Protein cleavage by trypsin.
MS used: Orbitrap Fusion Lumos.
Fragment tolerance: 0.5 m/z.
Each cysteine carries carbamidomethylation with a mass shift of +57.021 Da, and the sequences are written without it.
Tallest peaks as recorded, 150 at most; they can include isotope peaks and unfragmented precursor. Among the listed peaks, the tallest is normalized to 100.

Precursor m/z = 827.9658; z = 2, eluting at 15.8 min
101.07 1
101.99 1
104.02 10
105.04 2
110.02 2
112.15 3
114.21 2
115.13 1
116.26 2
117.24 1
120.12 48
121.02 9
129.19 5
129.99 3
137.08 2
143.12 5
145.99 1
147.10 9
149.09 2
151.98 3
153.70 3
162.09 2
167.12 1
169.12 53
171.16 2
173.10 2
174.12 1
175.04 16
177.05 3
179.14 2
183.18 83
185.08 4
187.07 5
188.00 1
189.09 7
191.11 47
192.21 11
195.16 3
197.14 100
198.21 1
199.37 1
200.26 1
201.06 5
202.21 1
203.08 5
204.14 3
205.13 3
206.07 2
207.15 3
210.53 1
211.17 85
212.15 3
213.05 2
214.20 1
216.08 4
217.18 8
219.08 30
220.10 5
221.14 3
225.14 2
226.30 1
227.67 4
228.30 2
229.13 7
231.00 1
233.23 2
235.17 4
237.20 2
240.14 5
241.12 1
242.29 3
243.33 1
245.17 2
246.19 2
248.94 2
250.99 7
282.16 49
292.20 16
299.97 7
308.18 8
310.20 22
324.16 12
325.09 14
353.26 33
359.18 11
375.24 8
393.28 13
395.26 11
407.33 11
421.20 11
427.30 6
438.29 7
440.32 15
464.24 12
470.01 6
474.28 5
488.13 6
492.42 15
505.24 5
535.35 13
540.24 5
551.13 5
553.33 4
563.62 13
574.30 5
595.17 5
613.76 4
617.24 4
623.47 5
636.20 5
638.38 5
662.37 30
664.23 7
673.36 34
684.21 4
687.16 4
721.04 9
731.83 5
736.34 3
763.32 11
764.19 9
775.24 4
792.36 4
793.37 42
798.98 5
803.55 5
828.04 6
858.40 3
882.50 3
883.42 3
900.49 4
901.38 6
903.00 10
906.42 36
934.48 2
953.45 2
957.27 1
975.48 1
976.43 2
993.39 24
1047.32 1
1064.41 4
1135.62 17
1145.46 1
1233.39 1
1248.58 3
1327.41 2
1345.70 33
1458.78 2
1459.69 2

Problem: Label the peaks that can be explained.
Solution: 175.04 y1, 246.19 y2, 359.18 y3, 793.37 y7, 906.42 y8, 993.39 y9, 1135.62 y11, 1248.58 y12, 1345.70 y13, 673.36 y13²⁺, 1458.78 y14, 197.14 b2, 310.20 b3, 407.33 b4, 229.13 y2-NH3, 976.43 y9-NH3, 721.04 y14-H2O²⁺, 179.14 b2-H2O, 292.20 b3-H2O, 169.12 a2, 282.16 a3, 492.42 a5, 662.37 y6 or b7, 104.02 M immonium, 1459.69 y14 M+1

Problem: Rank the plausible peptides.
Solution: VPLPLAASLMSSELAR [firm]

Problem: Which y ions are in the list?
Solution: y1, y2, y3, y7, y8, y9, y11, y12, y13 and y14.

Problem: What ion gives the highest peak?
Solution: For m/z 197.14, the assignment is b2: the first 2 residues (VP), charge 1+.

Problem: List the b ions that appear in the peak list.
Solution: b2, b3 and b4.

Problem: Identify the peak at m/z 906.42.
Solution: At m/z 906.42: y8, corresponding to the last 8 residues (LMSSELAR), charge 1+.